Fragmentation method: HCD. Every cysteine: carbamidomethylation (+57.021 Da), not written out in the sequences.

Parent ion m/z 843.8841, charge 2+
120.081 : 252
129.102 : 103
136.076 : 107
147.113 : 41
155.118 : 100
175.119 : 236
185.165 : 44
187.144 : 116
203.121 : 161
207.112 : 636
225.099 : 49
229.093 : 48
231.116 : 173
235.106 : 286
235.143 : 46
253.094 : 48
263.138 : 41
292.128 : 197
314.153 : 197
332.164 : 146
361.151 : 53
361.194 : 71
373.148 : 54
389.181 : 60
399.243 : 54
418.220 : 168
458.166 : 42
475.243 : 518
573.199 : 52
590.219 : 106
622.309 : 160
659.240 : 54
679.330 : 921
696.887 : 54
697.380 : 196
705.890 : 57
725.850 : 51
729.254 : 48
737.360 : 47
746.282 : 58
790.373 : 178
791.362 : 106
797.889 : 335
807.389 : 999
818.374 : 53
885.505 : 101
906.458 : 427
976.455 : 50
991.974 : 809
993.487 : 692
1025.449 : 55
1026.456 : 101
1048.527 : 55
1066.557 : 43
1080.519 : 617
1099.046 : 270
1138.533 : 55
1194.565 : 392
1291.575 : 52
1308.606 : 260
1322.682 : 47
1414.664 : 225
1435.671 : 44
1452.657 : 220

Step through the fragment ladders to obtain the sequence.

From precursor m/z 843.8841 and charge 2+, the neutral mass comes to 1685.754 Da.

y ions, from the C-terminus, starting at water plus a proton (19.018):
y1 175.119: +156.101 = R
y2 361.194: +186.075 = W
y3 418.220: +57.026 = G
y4 475.243: +57.023 = G
y5 622.309: +147.066 = F
y6 679.330: +57.021 = G
y7 807.389: +128.059 = Q
y8 906.458: +99.069 = V
y9 993.487: +87.029 = S
y10 1080.519: +87.032 = S
y11 1194.565: +114.046 = N
y12 1308.606: +114.041 = N
y14 1452.657: +144.051 = a gap (could be G + S, in either order)
Last y -> MH+ (whole peptide): 234.10 = a gap (could be A + Y, or F + S, or H + P, in either order)

For the b series, read from the N-terminus and start from a proton (1.007):
b2 235.106: +234.099 = a gap (could be A + Y, or F + S, or H + P, in either order)
b3 292.128: +57.022 = G

Joining the ladders at b 292.128 and y 1308.606: 87.03 = S

Combined: {234.099}GSNNSSVQGFGGWR. These steps give only the mass of each gap.

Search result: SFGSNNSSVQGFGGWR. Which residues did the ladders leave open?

The gap of 234.099 is SF, calculated 234.100.
The whole peptide comes to 1685.755 Da, against 1685.754 measured.

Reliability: 99%
What each peak is:
  120.081 imm(F)
  175.119 y1
  207.112 a2
  229.093 internal NN
  235.106 b2
  292.128 b3
  361.151 b4-H2O
  361.194 y2
  373.148 internal GSNN
  418.220 y3
  475.243 y4
  590.219 b6-NH3
  622.309 y5
  679.330 y6
  791.362 y15-H2O(2+)
  807.389 y7
  906.458 y8
  976.455 y9-NH3
  993.487 y9
  1080.519 y10
  1194.565 y11
  1291.575 y12-NH3
  1308.606 y12
  1452.657 y14